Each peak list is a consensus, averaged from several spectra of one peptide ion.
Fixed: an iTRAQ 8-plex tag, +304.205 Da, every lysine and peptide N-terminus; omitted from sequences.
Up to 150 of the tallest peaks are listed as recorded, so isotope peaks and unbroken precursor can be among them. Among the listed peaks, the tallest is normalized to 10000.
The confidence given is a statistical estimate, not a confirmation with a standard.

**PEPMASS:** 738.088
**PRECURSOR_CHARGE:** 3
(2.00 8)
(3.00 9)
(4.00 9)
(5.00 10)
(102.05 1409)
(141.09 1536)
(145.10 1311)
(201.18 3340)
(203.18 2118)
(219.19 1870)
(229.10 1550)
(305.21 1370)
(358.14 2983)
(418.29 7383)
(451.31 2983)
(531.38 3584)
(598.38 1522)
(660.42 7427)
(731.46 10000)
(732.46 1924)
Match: ILEAPMEIIAGGDFK
Confidence: 0.90
Modifications: only the fixed ones; Elemental formula: C87[13C]14H166N22[15N]2O28S; Stretches of unproven order: P5-D13
Assigned peaks:
mz,ion
102.05,Imm-E
229.10,int PM
305.21,tag ion
358.14,int PME
418.29,b1+
451.31,y1+
531.38,b2+
598.38,y2+
660.42,b3+
731.46,b4+
732.46,b4+ 13C

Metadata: Organism(s): Arabidopsis thaliana. The data were collected using HCD fragmentation.